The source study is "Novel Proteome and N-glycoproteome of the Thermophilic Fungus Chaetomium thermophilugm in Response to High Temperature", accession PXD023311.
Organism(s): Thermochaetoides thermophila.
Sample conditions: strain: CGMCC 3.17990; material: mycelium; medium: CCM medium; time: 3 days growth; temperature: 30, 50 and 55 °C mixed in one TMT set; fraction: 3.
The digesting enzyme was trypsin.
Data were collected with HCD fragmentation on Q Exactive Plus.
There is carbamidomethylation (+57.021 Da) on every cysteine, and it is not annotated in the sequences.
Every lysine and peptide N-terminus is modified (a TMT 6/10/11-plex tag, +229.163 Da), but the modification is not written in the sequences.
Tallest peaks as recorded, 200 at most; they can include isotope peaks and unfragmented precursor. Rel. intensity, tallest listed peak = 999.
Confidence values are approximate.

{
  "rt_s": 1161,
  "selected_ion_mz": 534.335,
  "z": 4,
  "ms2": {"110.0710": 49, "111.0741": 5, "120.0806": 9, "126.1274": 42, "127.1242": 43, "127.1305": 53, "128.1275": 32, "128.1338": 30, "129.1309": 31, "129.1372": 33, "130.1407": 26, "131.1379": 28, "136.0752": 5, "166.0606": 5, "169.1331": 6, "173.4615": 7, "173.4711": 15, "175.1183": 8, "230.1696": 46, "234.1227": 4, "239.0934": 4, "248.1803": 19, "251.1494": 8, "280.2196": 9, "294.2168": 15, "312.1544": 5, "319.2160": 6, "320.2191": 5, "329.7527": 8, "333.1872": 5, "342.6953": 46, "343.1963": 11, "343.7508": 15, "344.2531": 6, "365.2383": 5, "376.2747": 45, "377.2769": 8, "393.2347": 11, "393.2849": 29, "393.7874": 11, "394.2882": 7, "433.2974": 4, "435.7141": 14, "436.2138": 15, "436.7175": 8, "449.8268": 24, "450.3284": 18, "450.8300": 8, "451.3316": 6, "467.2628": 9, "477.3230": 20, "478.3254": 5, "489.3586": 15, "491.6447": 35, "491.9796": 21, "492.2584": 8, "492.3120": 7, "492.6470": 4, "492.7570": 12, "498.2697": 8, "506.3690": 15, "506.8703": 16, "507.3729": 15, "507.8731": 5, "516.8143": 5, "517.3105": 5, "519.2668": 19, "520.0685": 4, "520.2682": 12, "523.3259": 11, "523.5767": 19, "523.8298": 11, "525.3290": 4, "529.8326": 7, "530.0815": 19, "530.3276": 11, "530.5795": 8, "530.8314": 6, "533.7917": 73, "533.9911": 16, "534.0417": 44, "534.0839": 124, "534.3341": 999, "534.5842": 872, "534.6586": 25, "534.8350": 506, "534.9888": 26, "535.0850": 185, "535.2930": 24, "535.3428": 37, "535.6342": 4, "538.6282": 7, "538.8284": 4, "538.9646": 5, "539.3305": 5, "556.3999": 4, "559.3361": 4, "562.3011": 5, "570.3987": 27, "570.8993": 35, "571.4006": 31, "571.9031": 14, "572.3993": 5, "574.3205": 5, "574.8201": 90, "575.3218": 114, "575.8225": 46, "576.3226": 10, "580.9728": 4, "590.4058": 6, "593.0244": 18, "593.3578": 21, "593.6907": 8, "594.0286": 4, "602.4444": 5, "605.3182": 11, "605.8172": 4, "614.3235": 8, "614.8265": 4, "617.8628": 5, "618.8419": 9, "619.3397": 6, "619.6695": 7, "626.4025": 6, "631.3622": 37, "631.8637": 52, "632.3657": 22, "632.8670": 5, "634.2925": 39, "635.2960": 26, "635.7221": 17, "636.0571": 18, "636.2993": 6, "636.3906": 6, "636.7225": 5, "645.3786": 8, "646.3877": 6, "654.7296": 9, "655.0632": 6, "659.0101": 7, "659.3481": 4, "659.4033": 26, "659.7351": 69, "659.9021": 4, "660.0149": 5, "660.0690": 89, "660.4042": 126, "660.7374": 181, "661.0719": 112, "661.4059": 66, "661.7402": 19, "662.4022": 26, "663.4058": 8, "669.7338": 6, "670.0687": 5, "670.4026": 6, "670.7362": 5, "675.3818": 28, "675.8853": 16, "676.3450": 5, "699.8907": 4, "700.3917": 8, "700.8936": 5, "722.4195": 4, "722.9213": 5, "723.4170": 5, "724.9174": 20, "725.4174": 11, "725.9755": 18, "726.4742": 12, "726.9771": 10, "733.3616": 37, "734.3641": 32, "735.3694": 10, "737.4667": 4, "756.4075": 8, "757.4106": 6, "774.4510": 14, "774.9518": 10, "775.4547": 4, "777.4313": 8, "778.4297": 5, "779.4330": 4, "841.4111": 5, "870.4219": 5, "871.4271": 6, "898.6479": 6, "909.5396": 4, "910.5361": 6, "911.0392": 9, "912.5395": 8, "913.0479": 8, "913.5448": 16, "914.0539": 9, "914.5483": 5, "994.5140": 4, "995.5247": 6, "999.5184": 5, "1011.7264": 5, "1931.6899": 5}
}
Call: no reliable match
Observed mass: 2133.311 Da